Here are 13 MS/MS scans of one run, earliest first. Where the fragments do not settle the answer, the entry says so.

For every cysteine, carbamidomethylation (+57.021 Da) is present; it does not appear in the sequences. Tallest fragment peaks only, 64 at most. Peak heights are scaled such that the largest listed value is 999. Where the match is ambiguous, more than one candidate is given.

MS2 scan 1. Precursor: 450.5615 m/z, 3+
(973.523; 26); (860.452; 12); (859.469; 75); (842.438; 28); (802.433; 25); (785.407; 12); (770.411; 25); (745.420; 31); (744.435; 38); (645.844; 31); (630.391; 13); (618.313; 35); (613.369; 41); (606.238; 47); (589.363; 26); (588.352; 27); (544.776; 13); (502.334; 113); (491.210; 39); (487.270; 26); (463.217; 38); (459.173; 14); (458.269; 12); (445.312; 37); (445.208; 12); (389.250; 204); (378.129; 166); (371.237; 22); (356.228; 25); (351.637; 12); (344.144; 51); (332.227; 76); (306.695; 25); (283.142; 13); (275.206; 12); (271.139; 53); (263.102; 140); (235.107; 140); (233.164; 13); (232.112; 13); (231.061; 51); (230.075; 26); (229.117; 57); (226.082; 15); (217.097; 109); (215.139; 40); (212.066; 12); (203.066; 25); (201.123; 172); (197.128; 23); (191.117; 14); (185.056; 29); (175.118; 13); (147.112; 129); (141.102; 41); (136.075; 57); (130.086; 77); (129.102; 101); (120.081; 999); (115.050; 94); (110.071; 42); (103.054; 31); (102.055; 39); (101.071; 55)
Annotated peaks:
  147.11 y1+ +K
  389.25 y2+ +K[GG]
  502.33 y3+ +I
  630.39 y4+ +Q
  744.44 y5+ +N
  859.47 y6+ +D
  263.10 b2+ +FD
  378.13 b3+ +D
  491.21 b4+ +L
  606.24 b5+ +D
  129.10 y1-H2O+
  130.09 y1-NH3+
  371.24 y2-H2O+
  613.37 y4-NH3+
  842.44 y6-NH3+
  235.11 a2+
  463.22 a4+
  201.12 internal-DL-CO
  203.07 internal-DD-CO
  229.12 internal-DL
  230.08 internal-DN
  231.06 internal-DD
  344.14 internal-DDL
  356.23 internal-IK[GG]
  459.17 internal-DDLD
  101.07 Imm-Q
  120.08 Imm-F
Proposed sequence: FDDLDNQIK[GG]K
Reliability: 0.99
Alternatives: none
Modified residues: a diglycine remnant of ubiquitin on K9 | Explained intensity: 72% | Precursor neutral mass: 1348.663 Da

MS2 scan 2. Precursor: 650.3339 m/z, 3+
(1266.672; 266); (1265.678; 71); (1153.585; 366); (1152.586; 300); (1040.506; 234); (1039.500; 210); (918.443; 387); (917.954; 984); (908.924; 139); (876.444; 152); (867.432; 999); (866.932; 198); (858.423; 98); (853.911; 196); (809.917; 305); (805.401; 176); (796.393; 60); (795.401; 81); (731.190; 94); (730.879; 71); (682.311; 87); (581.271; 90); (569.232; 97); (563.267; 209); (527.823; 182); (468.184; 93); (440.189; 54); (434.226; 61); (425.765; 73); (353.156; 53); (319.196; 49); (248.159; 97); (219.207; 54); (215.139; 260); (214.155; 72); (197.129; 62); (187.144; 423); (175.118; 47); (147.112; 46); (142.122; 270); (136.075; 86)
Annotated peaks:
  147.11 y1+ +K
  248.16 y2+ +T
  319.20 y3+ +A
  434.23 y4+ +D
  563.27 y5+ +E
  805.40 y6+ +K[GG]
  876.44 y7+ +A
  1039.50 y8+ +Y
  1152.59 y9+ +L
  1265.68 y10+ +I
  866.93 y15++
  215.14 b2+ +IT
  682.31 b7+
  795.40 b8+ +I
  858.42 y7-H2O+
  908.92 y16-NH3++
  197.13 b2-H2O+
  187.14 a2+
  353.16 internal-SAGH
  136.08 Imm-Y
  867.43 y15++ isotope
  1040.51 y8+ isotope
  1153.59 y9+ isotope
  1266.67 y10+ isotope
Proposed sequence: ITDSAGHILYAK[GG]EDATK picked at isotope +2
Reliability: 0.99
Alternatives: none
Modified residues: a diglycine remnant of ubiquitin on K12 | Explained intensity: 60% | Protein: Transmembrane emp24 domain-containing protein 10 (Tmed10, Q9D1D4) | Protein positions: 76-92 | Precursor neutral mass: 1947.980 Da (M+2 peak)

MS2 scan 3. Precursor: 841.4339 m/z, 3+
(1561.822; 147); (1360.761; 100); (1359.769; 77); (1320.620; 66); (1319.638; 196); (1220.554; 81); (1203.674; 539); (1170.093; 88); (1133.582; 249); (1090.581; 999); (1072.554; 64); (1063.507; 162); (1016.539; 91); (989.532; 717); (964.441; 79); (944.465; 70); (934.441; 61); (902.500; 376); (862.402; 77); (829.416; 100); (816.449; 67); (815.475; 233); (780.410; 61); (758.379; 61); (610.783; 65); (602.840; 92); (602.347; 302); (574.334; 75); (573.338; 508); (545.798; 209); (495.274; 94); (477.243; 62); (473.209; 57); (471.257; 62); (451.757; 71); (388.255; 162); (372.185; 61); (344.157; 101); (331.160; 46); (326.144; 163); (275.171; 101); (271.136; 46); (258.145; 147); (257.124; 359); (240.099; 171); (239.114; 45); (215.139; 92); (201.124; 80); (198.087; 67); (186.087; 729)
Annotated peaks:
  275.17 y2+ +QK
  388.26 y3+ +L
  573.34 y5+ +GQ
  815.48 y6+ +K[GG]
  902.50 y7+ +S
  451.76 y7++
  989.53 y8+ +S
  495.27 y8++
  1090.58 y9+ +T
  545.80 y9++
  1203.67 y10+ +L
  602.35 y10++
  1359.77 y12+ +GV
  1561.82 y14+ +SD
  1016.54 y17++ +K[GG]EV
  1133.58 y19++ +SF
  186.09 b2+ +NA
  257.12 b3+ +A
  344.16 b4+ +S
  862.40 b7+ +FK[GG]E
  1220.55 b11+
  610.78 b11++
  1319.64 b12+ +V
  258.15 y2-NH3+
  239.11 b3-H2O+
  240.10 b3-NH3+
  326.14 b4-H2O+
  473.21 b5-H2O+
  758.38 b14-H2O++
  215.14 internal-LT
  471.26 internal-K[GG]EV
  477.24 internal-SFK[GG]
  1360.76 y12+ isotope
Proposed sequence: NAASFK[GG]EVSDGVLTSSK[GG]GQLQK
Reliability: 0.85
Alternatives: none
Modified residues: a diglycine remnant of ubiquitin on K6 and a diglycine remnant of ubiquitin on K17 | Explained intensity: 85% | Protein: Perilipin-2 (Plin2, P43883) | Protein positions: 357-378 | Precursor neutral mass: 2521.280 Da

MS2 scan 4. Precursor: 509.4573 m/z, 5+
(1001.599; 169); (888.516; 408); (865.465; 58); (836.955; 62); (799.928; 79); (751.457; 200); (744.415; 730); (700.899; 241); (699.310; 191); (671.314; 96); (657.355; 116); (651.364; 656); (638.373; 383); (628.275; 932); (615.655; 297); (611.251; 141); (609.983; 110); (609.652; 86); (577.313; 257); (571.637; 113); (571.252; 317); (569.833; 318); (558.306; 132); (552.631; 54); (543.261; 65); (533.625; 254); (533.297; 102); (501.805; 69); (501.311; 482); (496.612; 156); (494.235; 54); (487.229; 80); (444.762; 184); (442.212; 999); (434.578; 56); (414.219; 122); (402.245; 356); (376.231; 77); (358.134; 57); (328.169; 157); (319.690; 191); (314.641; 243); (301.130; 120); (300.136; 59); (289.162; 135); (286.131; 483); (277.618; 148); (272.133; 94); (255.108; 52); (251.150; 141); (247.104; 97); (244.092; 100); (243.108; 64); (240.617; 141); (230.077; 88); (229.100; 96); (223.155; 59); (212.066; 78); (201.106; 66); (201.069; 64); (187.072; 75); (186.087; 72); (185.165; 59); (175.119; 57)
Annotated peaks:
  175.12 y1+ +R
  289.16 y3+ +GG
  402.25 y4+ +L
  501.31 y5+ +V
  638.37 y6+ +H
  319.69 y6++
  751.46 y7+ +L
  376.23 y7++
  888.52 y8+ +H
  444.76 y8++
  1001.60 y9+ +I
  569.83 y10++ +H
  651.36 y11++ +Y
  434.58 y11+++
  700.90 y12++ +V
  744.42 y13++ +S
  496.61 y13+++
  836.96 y15++ +GQ
  558.31 y15+++
  865.47 y16++ +G
  577.31 y16+++
  615.66 y17+++ +D
  571.25 b5+
  628.28 b6+ +G
  699.31 b7+ +A
  272.13 y3-NH3+
  799.93 y14-NH3++
  229.10 b2-H2O+
  328.17 b3-H2O+
  442.21 b4-H2O+
  611.25 b6-NH3+
  543.26 a5+
  671.31 a7+
  186.09 internal-GQ
  187.07 internal-AD
  223.16 internal-HI-CO
  230.08 internal-DGG
  243.11 internal-GGQ
  244.09 internal-GAD
  251.15 internal-HI
  301.13 internal-YH
  358.13 internal-DGGQ
  487.23 internal-SVYH
Proposed sequence: M[Oxidation]VVNE[Dehydrated]GADGGQSVYHIHLHVLGGR
Reliability: 0.35
Alternatives: none
Precursor neutral mass: 2542.250 Da

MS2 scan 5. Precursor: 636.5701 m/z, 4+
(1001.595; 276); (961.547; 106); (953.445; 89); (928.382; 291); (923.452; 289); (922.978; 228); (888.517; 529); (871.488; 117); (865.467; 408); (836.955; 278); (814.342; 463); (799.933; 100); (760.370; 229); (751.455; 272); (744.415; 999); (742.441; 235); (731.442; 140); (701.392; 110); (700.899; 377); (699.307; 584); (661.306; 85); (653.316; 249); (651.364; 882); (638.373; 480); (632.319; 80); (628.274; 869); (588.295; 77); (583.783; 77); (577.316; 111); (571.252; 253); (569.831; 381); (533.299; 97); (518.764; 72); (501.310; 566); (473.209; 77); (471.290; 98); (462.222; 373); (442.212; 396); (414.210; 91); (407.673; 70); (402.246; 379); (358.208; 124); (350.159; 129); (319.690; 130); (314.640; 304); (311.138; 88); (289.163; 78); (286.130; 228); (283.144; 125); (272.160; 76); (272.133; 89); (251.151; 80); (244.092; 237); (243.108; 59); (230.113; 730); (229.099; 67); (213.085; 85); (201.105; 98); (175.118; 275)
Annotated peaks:
  175.12 y1+ +R
  289.16 y3+ +GG
  402.25 y4+ +L
  501.31 y5+ +V
  638.37 y6+ +H
  319.69 y6++
  751.46 y7+ +L
  888.52 y8+ +H
  1001.60 y9+ +I
  569.83 y10++ +H
  651.36 y11++ +Y
  700.90 y12++ +V
  744.42 y13++ +S
  836.96 y15++ +GQ
  865.47 y16++ +G
  577.32 y16+++
  922.98 y17++ +D
  571.25 b5+
  628.27 b6+ +G
  699.31 b7+ +A
  814.34 b8+ +D
  928.38 b10+ +GG
  953.45 b18++
  272.13 y3-NH3+
  871.49 y8-NH3+
  799.93 y14-NH3++
  229.10 b2-H2O+
  442.21 b4-H2O+
  632.32 precursor-NH3++++
  243.11 internal-GGQ
  244.09 internal-GAD
  251.15 internal-HI
  414.21 internal-YHI
Proposed sequence: M[Oxidation]VVNE[Dehydrated]GADGGQSVYHIHLHVLGGR
Reliability: 0.75
Alternatives: none
Precursor neutral mass: 2542.251 Da

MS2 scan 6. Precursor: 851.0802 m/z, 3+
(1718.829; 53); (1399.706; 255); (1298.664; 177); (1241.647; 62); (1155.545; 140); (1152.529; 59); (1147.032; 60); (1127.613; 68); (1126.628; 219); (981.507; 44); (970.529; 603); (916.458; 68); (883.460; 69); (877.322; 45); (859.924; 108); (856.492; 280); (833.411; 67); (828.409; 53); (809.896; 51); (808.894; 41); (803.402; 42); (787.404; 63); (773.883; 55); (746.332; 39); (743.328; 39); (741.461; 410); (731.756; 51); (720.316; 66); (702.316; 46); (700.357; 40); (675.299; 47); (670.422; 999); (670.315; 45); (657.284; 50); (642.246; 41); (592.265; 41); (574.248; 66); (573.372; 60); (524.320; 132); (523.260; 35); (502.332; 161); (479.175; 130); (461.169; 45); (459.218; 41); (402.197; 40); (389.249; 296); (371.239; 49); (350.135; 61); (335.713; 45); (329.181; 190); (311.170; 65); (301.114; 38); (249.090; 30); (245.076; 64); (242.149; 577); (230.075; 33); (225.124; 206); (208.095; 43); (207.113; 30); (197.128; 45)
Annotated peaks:
  389.25 y2+ +K[GG]K
  502.33 y3+ +L
  573.37 y4+ +A
  670.42 y5+ +P
  335.71 y5++
  741.46 y6+ +A
  371.24 y6++
  856.49 y7+ +D
  970.53 y8+ +N
  1126.63 y10+ +GV
  1241.65 y11+ +D
  1298.66 y12+ +G
  1399.71 y13+ +T
  700.36 y13++
  773.88 y14++ +M[Oxidation]
  1718.83 y16+ +TA
  859.92 y16++
  916.46 y17++ +I
  1155.55 y21++
  242.15 b2+ +LQ
  329.18 b3+ +S
  720.32 b6+ +FDE
  833.41 b7+ +I
  1152.53 b10+ +TAM[Oxidation]
  1147.03 y21-NH3++
  225.12 b2-NH3+
  311.17 b3-H2O+
  459.22 b4-NH3+
  574.25 b5-NH3+
  702.32 b6-H2O+
  230.08 internal-ND
  245.08 internal-DE
  249.09 internal-M[Oxidation]T
  301.11 internal-NDA
  350.14 internal-SFD
  479.18 internal-SFDE
  524.32 internal-PALK[GG]
Proposed sequence: LQSFDEITAM[Oxidation]TGDGVNDAPALK[GG]K
Reliability: 0.98
Alternatives: none
Modified residues: oxidation on M10 and a diglycine remnant of ubiquitin on K22 | Explained intensity: 85% | Protein: Sarcoplasmic/endoplasmic reticulum calcium ATPase 2 (Atp2a2, O55143) | Protein positions: 690-712 | Precursor neutral mass: 2550.219 Da

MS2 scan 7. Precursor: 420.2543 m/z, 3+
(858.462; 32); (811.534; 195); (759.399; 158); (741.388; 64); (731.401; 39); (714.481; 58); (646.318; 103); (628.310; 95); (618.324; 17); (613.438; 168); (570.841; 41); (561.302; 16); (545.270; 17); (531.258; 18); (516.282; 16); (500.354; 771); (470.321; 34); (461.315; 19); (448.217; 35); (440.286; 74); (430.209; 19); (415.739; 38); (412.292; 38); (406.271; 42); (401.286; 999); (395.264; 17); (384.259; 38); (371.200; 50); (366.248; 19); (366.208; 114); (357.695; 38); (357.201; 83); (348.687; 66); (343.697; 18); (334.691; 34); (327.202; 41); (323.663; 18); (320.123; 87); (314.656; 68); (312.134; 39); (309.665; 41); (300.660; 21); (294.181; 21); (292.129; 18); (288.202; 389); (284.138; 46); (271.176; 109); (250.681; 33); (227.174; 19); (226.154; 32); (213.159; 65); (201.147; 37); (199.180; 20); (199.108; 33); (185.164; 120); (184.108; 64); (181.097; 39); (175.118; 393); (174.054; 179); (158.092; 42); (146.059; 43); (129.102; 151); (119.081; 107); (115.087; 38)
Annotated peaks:
  175.12 y1+ +R
  288.20 y2+ +L
  401.29 y3+ +I
  201.15 y3++
  500.35 y4+ +V
  250.68 y4++
  613.44 y5+ +L
  714.48 y6+ +T
  811.53 y7+ +P
  406.27 y7++
  470.32 y8++ +K
  320.12 b2+ +TW[Dioxidation]
  448.22 b3+ +K
  545.27 b4+ +P
  646.32 b5+ +T
  323.66 b5++
  759.40 b6+ +L
  858.46 b7+ +V
  158.09 y1-NH3+
  271.18 y2-NH3+
  384.26 y3-NH3+
  461.32 y8-H2O++
  570.84 y9-NH3++
  430.21 b3-H2O+
  628.31 b5-H2O+
  314.66 b5-H2O++
  741.39 b6-H2O+
  371.20 b6-H2O++
  292.13 a2+
  618.32 a5+
  731.40 a6+
  181.10 internal-PT-H2O
  185.16 internal-LV-CO
  199.11 internal-PT
  199.18 internal-IL-CO
  213.16 internal-LV
  226.15 internal-KP
  227.17 internal-IL
  327.20 internal-KPT
  440.29 internal-KPTL
Proposed sequence: TW[Dioxidation]KPTLVILR
Reliability: 0.90
Alternatives: none
Modified residues: dioxidation on W2 | Explained intensity: 79% | Precursor neutral mass: 1257.741 Da

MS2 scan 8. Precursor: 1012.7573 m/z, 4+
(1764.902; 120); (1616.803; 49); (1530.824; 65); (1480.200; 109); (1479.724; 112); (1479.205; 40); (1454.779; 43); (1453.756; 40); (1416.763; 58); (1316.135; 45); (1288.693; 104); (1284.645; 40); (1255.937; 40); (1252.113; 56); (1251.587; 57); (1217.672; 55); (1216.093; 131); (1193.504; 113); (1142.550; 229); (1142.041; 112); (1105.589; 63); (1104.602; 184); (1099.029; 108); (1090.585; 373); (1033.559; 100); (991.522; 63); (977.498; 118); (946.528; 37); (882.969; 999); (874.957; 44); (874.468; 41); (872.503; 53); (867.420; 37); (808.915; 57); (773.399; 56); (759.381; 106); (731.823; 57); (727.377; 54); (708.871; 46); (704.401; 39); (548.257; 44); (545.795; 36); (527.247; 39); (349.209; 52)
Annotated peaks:
  349.21 y3+ +TTK
  704.40 y6+ +NLQ
  946.53 y7+ +K[GG]
  1033.56 y8+ +S
  1104.60 y9+ +A
  1217.67 y10+ +I
  1530.82 y13+ +NQA
  1764.90 y15+ +PH
  882.97 y15++
  1099.03 y19++
  1142.55 y20++ +S
  1216.09 y21++ +F
  1479.21 y26++
  727.38 b7+
  977.50 b9+ +LH
  1090.59 b10+ +L
  545.80 b10++
  1288.69 b12+ +PT
  1416.76 b13+ +Q
  708.87 b13++
  773.40 b14++ +E
  1616.80 b15+ +A
  808.92 b15++
  1142.04 b21++
  1316.14 b24++ +PHN
  874.47 y15-NH3++
  527.25 internal-PTQEA
  548.26 internal-PHNQA
Proposed sequence: VPSSIQDLHLPTQEAFSSTEDPHNQAIASK[GG]NLQTTK picked at isotope +1
Reliability: 0.98
Alternatives: none
Modified residues: a diglycine remnant of ubiquitin on K30 | Explained intensity: 77% | Protein: AI607873 protein (Ifi207, B2RWU7) | Protein positions: 352-387 | Precursor neutral mass: 4047.000 Da (M+1 peak)

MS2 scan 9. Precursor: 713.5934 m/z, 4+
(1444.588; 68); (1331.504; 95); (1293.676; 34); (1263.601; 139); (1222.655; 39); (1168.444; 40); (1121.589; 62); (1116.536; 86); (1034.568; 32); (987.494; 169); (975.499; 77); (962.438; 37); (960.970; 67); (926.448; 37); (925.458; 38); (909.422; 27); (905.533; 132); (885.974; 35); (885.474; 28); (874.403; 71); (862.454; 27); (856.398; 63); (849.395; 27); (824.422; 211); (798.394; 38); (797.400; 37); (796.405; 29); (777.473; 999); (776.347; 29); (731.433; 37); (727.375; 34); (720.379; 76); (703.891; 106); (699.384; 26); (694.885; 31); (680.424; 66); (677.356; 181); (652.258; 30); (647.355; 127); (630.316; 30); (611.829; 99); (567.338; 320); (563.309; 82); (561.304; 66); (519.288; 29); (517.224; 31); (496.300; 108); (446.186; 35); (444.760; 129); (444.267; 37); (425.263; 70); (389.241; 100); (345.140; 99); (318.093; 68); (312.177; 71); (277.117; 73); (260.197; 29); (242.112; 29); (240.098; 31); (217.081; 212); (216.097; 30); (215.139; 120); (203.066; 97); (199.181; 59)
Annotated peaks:
  312.18 y2+ +HR
  425.26 y3+ +L
  496.30 y4+ +A
  567.34 y5+ +A
  680.42 y6+ +I
  777.47 y7+ +P
  389.24 y7++
  905.53 y8+ +Q
  1034.57 y9+ +E
  1121.59 y10+ +S
  561.30 y10++
  1222.66 y11+ +T
  611.83 y11++
  1293.68 y12+ +A
  647.36 y12++
  703.89 y13++ +I
  203.07 b2+ +SD
  318.09 b3+ +D
  1168.44 b9+
  1331.50 b10+ +Y
  1444.59 b11+ +L
  444.76 y8-NH3++
  694.89 y13-H2O++
  217.08 internal-SE
  345.14 internal-SEQ
  446.19 internal-TSEQ
Proposed sequence: SDDNSYDEK[GG]YLIATSEQPIAALHR picked at isotope +1
Reliability: 0.99
Alternatives: none
Modified residues: a diglycine remnant of ubiquitin on K9 | Explained intensity: 60% | Protein: Serine--tRNA ligase, cytoplasmic (Sars1, P26638) | Protein positions: 258-281 | Precursor neutral mass: 2850.344 Da (M+1 peak)

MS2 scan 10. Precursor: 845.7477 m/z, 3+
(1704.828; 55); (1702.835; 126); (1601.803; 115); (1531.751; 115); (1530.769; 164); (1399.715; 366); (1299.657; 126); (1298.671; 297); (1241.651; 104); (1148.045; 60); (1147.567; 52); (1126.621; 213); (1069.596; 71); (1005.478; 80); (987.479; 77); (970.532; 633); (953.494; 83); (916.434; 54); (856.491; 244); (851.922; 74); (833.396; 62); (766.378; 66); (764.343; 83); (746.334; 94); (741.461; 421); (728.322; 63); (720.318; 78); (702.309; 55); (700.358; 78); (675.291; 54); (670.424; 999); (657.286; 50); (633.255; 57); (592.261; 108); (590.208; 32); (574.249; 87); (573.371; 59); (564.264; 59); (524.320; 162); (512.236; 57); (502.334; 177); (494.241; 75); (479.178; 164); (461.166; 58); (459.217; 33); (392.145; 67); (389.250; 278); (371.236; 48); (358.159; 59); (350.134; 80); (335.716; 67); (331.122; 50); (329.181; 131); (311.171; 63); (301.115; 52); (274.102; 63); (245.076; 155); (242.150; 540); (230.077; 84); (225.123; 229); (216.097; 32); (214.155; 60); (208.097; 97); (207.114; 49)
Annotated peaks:
  389.25 y2+ +K[GG]K
  502.33 y3+ +L
  573.37 y4+ +A
  670.42 y5+ +P
  335.72 y5++
  741.46 y6+ +A
  371.24 y6++
  856.49 y7+ +D
  970.53 y8+ +N
  1069.60 y9+ +V
  1126.62 y10+ +G
  1241.65 y11+ +D
  1298.67 y12+ +G
  1399.72 y13+ +T
  700.36 y13++
  1530.77 y14+ +M
  1601.80 y15+ +A
  1702.84 y16+ +T
  851.92 y16++
  1147.57 y21++
  242.15 b2+ +LQ
  329.18 b3+ +S
  720.32 b6+ +FDE
  833.40 b7+ +I
  1005.48 b9+ +TA
  953.49 y8-NH3+
  225.12 b2-NH3+
  311.17 b3-H2O+
  459.22 b4-NH3+
  574.25 b5-NH3+
  702.31 b6-H2O+
  916.43 b8-H2O+
  987.48 b9-H2O+
  214.16 a2+
  216.10 internal-QS
  230.08 internal-ND
  245.08 internal-DE
  274.10 internal-TGD
  301.12 internal-NDA
  331.12 internal-TGDG
  350.13 internal-SFD
  358.16 internal-DEI
  392.15 internal-FDE
  479.18 internal-SFDE
  524.32 internal-PALK[GG]
Proposed sequence: LQSFDEITAMTGDGVNDAPALK[GG]K
Reliability: 0.99
Alternatives: none
Modified residues: a diglycine remnant of ubiquitin on K22 | Explained intensity: 84% | Protein: Sarcoplasmic/endoplasmic reticulum calcium ATPase 2 (Atp2a2, O55143) | Protein positions: 690-712 | Precursor neutral mass: 2534.221 Da

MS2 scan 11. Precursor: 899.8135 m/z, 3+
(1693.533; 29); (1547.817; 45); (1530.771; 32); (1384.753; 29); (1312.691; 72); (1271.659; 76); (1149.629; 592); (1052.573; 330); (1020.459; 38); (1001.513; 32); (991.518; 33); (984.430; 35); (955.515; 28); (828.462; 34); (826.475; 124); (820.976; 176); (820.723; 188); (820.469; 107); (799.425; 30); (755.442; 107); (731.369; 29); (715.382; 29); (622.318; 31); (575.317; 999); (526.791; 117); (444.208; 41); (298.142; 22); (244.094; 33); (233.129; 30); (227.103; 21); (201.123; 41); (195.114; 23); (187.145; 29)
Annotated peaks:
  755.44 y6+
  826.48 y7+ +A
  955.52 y8+ +E
  1052.57 y9+ +P
  526.79 y9++
  1149.63 y10+ +P
  575.32 y10++
  1312.69 y11+ +Y
  201.12 b2+ +SI
  444.21 b4+ +NE
  799.43 b6+ +LK[GG]
  1271.66 b11+
  1384.75 b12+ +L
  1547.82 b13+ +Y
  298.14 b3-NH3+
  1530.77 b13-NH3+
  195.11 internal-PP
  227.10 internal-PE
  244.09 internal-NE
Proposed sequence: SINELK[GG]NTSGLLYPPEAPELQIR picked at isotope +1
Reliability: 0.90
Alternatives: none
Modified residues: a diglycine remnant of ubiquitin on K6 | Explained intensity: 77% | Protein: Trafficking protein particle complex 8 (Trappc8, A0A286YCX6) | Protein positions: 402-424 | Precursor neutral mass: 2696.419 Da (M+1 peak)

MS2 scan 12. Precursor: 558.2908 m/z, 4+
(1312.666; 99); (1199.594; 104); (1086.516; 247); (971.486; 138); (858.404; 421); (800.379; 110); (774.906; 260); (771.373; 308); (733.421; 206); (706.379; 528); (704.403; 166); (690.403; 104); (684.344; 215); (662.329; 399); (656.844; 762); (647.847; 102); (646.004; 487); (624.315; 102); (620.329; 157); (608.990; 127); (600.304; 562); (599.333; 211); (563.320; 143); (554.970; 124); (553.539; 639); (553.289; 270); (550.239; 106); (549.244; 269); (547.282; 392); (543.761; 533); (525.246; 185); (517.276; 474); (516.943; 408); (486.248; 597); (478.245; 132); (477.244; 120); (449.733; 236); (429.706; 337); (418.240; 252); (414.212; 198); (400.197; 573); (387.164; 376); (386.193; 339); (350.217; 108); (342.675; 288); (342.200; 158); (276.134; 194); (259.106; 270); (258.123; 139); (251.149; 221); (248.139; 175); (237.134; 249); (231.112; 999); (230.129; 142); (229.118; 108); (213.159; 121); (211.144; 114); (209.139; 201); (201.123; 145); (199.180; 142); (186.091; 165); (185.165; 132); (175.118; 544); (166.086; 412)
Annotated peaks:
  175.12 y1+ +R
  418.24 y3+ +KD
  547.28 y4+ +E
  684.34 y5+ +H
  342.68 y5++
  771.37 y6+ +S
  386.19 y6++
  858.40 y7+ +S
  429.71 y7++
  971.49 y8+ +L
  486.25 y8++
  1086.52 y9+ +D
  543.76 y9++
  1199.59 y10+ +L
  600.30 y10++
  656.84 y11++ +L
  706.38 y12++ +V
  774.91 y13++ +H
  516.94 y13+++
  608.99 y15+++ +YL
  276.13 b2+ +QF
  477.24 y8-H2O++
  258.12 b2-H2O+
  259.11 b2-NH3+
  387.16 b3-NH3+
  549.24 b4-H2O+
  662.33 b5-H2O+
  400.20 b6-H2O++
  449.73 b7-H2O++
  620.33 b10-H2O++
  248.14 a2+
  553.29 precursor-H2O++++
  553.54 precursor-NH3++++
  185.17 internal-VL-CO
  201.12 internal-LS
  209.14 internal-HV-CO
  213.16 internal-VL
  229.12 internal-LD
  237.13 internal-HV
  251.15 internal-LH
  342.20 internal-LLD
  350.22 internal-LHV
  414.21 internal-YLH
  517.28 y13+++ isotope
Proposed sequence: QFQYLHVLLDLSSHEKDR picked at isotope +2
Reliability: 0.98
Alternatives: none
Modified residues: none | Explained intensity: 76% | Protein: Symplekin (Sympk, Q80X82) | Protein positions: 710-727 | Precursor neutral mass: 2229.134 Da (M+2 peak)

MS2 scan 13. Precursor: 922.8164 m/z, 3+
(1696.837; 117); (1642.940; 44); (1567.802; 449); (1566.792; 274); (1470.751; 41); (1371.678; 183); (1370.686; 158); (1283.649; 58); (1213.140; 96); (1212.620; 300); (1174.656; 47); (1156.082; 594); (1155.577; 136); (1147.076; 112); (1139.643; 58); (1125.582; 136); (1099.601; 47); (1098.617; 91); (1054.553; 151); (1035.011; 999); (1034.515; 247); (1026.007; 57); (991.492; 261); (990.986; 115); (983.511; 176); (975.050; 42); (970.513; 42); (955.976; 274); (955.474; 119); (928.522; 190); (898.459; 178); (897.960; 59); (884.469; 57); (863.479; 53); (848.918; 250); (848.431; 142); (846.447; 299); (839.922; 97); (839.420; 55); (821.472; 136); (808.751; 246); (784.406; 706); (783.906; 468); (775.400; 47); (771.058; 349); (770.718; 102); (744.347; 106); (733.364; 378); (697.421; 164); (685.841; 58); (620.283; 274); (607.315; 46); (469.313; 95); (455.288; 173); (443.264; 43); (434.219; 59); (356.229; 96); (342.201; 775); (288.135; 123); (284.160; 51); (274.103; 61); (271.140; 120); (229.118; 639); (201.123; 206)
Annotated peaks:
  434.22 y3+ +VCR
  620.28 y5+ +GE
  733.36 y6+ +L
  846.45 y7+ +I
  983.51 y8+ +H
  1054.55 y9+ +A
  1125.58 y10+ +A
  1212.62 y11+ +S
  1283.65 y12+ +A
  1370.69 y13+ +S
  685.84 y13++
  1566.79 y15+ +PV
  783.91 y15++
  848.43 y16++ +E
  897.96 y17++ +V
  955.47 y18++ +D
  990.99 y19++ +A
  1034.52 y20++ +S
  1155.58 y21++ +K[GG]
  229.12 b2+ +DL
  342.20 b3+ +L
  455.29 b4+ +L
  697.42 b5+ +K[GG]
  970.51 b8+ +SAD
  775.40 y15-NH3++
  839.42 y16-H2O++
  839.92 y16-NH3++
  1026.01 y20-NH3++
  1147.08 y21-NH3++
  201.12 a2+
  274.10 internal-SAD
  284.16 internal-PVS
  356.23 internal-LK[GG]
  469.31 internal-LLK[GG]
  784.41 y15++ isotope
  898.46 y17++ isotope
  955.98 y18++ isotope
  991.49 y19++ isotope
  1035.01 y20++ isotope
  1156.08 y21++ isotope
  1371.68 y13+ isotope
  1567.80 y15+ isotope
Proposed sequence: DLLLK[GG]SADVEPVSASAAHILGEVCR picked at isotope +2
Reliability: 0.99
Alternatives: none
Modified residues: a diglycine remnant of ubiquitin on K5 | Explained intensity: 80% | Protein: Ras GTPase-activating protein 3 (Rasa3, Q60790) | Protein positions: 305-329 | Precursor neutral mass: 2765.427 Da (M+2 peak)

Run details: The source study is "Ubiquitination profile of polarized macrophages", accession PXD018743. Source species: Mus musculus. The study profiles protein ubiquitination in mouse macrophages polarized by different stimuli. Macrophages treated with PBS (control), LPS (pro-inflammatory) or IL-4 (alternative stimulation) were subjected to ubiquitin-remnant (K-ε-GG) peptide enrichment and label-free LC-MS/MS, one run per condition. Conditions of this sample: material: macrophages; treatment: interleukin-4; extract: K-ε-GG ubiquitin remnant peptide enrichment. Proteins were cut into peptides with trypsin. Acquisition: HCD on Q Exactive.